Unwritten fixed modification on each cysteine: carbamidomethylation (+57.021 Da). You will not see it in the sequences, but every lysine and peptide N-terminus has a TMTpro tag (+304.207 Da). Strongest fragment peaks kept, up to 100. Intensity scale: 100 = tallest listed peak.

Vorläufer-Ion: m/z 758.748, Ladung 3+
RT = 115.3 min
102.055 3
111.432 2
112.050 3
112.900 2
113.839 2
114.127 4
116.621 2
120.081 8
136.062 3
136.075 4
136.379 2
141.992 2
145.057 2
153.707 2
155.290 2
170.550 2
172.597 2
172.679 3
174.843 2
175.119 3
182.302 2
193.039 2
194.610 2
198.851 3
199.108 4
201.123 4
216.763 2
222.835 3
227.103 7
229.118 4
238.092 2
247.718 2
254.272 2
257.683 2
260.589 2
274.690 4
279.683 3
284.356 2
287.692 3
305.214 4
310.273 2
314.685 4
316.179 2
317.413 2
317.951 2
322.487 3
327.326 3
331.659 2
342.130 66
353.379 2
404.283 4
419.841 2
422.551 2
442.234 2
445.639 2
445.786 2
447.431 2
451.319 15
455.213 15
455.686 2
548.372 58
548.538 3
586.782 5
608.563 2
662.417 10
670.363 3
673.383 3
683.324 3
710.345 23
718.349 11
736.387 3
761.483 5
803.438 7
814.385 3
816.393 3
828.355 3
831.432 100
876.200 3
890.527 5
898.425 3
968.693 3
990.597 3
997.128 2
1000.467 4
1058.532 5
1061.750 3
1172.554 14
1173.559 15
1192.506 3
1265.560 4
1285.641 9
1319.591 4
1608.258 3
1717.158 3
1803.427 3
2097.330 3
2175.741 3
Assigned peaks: y1 = 451.319; y2 = 548.372; y2^2 = 274.690; y3 = 662.417; y4 = 761.483; y5 = 890.527; b1 = 404.283; b3 = 718.349; b4 = 831.432; b7 = 1172.554; b8 = 1285.641; a4 = 803.438; int PE-28 = 199.108; int DL-28 = 201.123; int PE = 227.103; int DL = 229.118; int PED = 342.130; int LPED = 455.213; int PEDLVE = 683.324; imm. E = 102.055; imm. Y = 136.075; whole tag = 305.214; b7 isotope = 1173.559
Proposed peptides:
- VY(ph)ALPEDLVEVNPK	near certain, 99%
PTMs: phosphorylation on Y2; Explained intensity: 62%; Backbone bonds with an ion: 10 of 13; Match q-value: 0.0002; Protein: Plastin-2 (LCP1, P13796); Residues: 597-610; Species: Homo sapiens; Neutral mass: 2273.222 Da; Order not fixed by the main ion series: Y2-A3, P5-D7

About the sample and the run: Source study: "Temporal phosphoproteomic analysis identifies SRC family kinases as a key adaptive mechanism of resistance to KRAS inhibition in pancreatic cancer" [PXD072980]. Biological source: Homo sapiens. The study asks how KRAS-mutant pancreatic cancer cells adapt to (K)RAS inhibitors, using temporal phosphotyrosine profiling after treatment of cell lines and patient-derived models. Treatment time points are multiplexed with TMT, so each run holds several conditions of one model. Tryptic peptides TMT-labelled and pooled; phosphotyrosine immunoprecipitation (4G10, PT66) then Fe-NTA cleanup; C18 capillary nanoLC, DDA on Orbitrap Exploris 480; crude total peptides run on Q Exactive Plus for channel normalisation. Sample conditions: strain: SU.86.86; material: pancreatic cancer cells. Proteins were digested with trypsin. Instrument: Orbitrap Exploris 480, HCD.